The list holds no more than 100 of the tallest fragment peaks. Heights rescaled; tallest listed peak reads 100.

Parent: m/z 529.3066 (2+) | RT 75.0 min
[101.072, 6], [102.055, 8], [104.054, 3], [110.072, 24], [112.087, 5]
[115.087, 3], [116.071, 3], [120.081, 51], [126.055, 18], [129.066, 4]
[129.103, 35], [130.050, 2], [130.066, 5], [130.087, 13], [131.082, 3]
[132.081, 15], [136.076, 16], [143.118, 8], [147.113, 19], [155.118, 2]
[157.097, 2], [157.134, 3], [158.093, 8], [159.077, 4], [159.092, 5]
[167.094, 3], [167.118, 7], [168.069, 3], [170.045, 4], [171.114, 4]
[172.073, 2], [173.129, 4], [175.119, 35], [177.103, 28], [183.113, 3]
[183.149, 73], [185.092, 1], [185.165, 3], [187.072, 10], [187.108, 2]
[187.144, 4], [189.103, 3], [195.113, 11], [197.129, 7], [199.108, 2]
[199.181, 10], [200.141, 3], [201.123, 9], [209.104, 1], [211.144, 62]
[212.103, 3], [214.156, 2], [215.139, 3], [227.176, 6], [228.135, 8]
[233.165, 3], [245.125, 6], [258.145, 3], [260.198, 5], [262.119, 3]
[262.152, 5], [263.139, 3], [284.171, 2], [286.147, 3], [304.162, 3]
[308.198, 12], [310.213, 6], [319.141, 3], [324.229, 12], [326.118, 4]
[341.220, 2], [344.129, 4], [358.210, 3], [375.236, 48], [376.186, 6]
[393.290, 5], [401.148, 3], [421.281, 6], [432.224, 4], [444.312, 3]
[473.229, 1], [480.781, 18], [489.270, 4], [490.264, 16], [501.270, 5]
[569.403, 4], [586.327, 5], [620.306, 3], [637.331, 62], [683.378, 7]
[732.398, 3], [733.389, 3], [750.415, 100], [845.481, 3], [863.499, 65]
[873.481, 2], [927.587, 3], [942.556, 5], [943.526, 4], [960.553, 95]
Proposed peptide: PPLLFDLSR
Confidence: moderate, 80%
Close rivals: PPLLFDISR, very low, 15%
Precursor neutral mass: 1056.599 Da
Matched peaks under the best match:
750.415 y6
960.553 y8
183.149 internal PL-CO
863.499 y7
211.144 internal PL
637.331 y5
120.081 F immonium
375.236 y3
175.119 y1
177.103 b2-H2O
480.781 y8 2+
490.264 y4
324.229 internal PLL
308.198 b3
195.113 b2
199.181 internal LL-CO
201.123 internal LS
158.093 y1-NH3
683.378 b6
167.118 a2
421.281 b4
376.186 internal LFD
245.125 y2-NH3
227.176 internal LL
112.087 R-NH3 immonium
586.327 internal PLLFD
393.290 a4
262.152 y2
173.129 internal LS-CO
943.526 y8-NH3
489.270 internal LLFD
183.113 internal LS-H2O
358.210 y3-NH3
732.398 y6-H2O
620.306 y5-NH3
733.389 y6-NH3

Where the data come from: The sample originates from Homo sapiens. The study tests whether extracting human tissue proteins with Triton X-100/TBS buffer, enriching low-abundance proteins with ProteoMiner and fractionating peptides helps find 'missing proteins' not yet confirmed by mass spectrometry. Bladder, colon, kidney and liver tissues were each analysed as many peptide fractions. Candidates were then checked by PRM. Recorded for this sample: material: liver tissue; method: LC-MS/MS, Q Exactive HF. Fragmentation | HCD.